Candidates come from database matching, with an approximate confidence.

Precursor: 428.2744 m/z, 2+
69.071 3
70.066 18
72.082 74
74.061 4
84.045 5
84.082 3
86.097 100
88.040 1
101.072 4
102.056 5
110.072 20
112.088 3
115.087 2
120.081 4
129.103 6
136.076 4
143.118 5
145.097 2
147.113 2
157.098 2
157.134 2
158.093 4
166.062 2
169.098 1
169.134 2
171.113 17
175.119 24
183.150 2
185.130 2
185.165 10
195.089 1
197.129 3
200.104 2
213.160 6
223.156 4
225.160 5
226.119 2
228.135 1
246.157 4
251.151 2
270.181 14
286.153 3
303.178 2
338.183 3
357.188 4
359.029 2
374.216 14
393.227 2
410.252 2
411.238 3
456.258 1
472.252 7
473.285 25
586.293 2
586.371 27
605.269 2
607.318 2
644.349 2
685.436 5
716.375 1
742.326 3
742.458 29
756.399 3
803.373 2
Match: IGVLVAQR (prob. 99%)
PTMs: none; Error: +0.5 ppm; Explained intensity: 74%; Bond coverage: 7 of 7; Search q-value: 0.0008; Protein match: D-3-phosphoglycerate dehydrogenase (serA1, A0ABY3YXS1); Taxon: Streptomyces rimosus; Measured neutral mass: 854.534 Da
Matched peaks:
69.071 3 unassigned
70.066 18 unassigned
72.082 74 V immonium
74.061 4 unassigned
84.045 5 Q-NH3 immonium
84.082 3 unassigned
86.097 100 L/I immonium
88.040 1 unassigned
101.072 4 Q immonium
102.056 5 unassigned
110.072 20 unassigned
112.088 3 R-NH3 immonium
115.087 2 unassigned
120.081 4 unassigned
129.103 6 internal GV-CO
136.076 4 unassigned
143.118 5 a2
145.097 2 unassigned
147.113 2 unassigned
157.098 2 internal GV
157.134 2 unassigned
158.093 4 y1-NH3
166.062 2 unassigned
169.098 1 unassigned
169.134 2 unassigned
171.113 17 b2
175.119 24 y1
183.150 2 unassigned
185.130 2 unassigned
185.165 10 internal VL-CO
195.089 1 unassigned
197.129 3 unassigned
200.104 2 internal AQ
213.160 6 internal VL
223.156 4 unassigned
225.160 5 unassigned
226.119 2 unassigned
228.135 1 unassigned
246.157 4 unassigned
251.151 2 unassigned
270.181 14 b3
286.153 3 y2-NH3
303.178 2 y2
338.183 3 unassigned
357.188 4 y3-NH3
359.029 2 unassigned
374.216 14 y3
393.227 2 unassigned
410.252 2 unassigned
411.238 3 unassigned
456.258 1 y4-NH3
472.252 7 unassigned
473.285 25 y4
586.293 2 unassigned
586.371 27 y5
605.269 2 unassigned
607.318 2 unassigned
644.349 2 unassigned
685.436 5 y6
716.375 1 unassigned
742.326 3 unassigned
742.458 29 y7
756.399 3 unassigned
803.373 2 unassigned

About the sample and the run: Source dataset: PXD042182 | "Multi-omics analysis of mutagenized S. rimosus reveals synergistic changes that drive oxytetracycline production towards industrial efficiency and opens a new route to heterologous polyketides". Species of origin: Streptomyces rimosus subsp. rimosus. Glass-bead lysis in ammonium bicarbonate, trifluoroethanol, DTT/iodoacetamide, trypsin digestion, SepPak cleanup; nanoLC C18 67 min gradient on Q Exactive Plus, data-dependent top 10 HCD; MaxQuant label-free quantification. Experimental condition: material: cells. Enzyme used for proteolysis: trypsin. These are deconvoluted peaks, so an ion of higher charge, the precursor included, can appear at its 1+ m/z.